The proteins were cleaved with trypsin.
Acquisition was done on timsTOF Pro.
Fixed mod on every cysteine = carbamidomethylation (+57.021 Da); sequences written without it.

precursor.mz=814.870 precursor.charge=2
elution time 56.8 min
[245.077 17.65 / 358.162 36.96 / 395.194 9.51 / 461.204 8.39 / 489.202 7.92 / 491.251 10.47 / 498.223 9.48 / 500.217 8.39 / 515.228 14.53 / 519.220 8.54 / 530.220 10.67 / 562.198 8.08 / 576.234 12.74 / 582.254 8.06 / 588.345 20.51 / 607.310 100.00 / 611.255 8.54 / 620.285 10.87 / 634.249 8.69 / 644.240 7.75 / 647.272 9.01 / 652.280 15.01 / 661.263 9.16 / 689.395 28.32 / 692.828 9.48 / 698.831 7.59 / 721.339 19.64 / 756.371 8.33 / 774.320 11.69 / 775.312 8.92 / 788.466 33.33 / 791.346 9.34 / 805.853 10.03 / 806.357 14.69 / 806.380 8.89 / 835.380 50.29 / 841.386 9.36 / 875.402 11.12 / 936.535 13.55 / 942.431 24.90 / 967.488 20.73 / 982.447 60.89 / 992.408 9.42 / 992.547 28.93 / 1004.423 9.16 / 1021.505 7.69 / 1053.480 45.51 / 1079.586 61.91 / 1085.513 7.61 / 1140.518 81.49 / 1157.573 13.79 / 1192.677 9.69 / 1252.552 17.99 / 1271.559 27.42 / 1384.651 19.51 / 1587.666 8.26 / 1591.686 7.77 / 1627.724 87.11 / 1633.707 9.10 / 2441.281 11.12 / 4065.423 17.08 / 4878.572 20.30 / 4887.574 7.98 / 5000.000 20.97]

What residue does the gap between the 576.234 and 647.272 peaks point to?
The residue mass of alanine (A) is 71.037, which matches the gap of 71.038.

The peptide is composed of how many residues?
Number of residues: 14.

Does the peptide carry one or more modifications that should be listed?
No, there is none to report.

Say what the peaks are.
[(245.077, "b2+"), (358.162, "b3+"), (461.204, "a4+"), (489.202, "b4+"), (491.251, "y4+"), (576.234, "b5+"), (620.285, "y5+"), (647.272, "b6+"), (692.828, "y12++"), (721.339, "y6+"), (805.853, "precursor-H2O++"), (806.357, "precursor-NH3++"), (835.380, "y7+"), (982.447, "y8+"), (992.408, "b9-NH3+"), (1053.480, "y9+"), (1140.518, "y10+"), (1271.559, "y11+"), (1384.651, "y12+")]

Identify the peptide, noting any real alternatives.
EDLMSAFNTEDQTK
ID confidence: 90%

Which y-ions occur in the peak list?
y4, y5, y6, y7, y8, y9, y10, y11 and y12.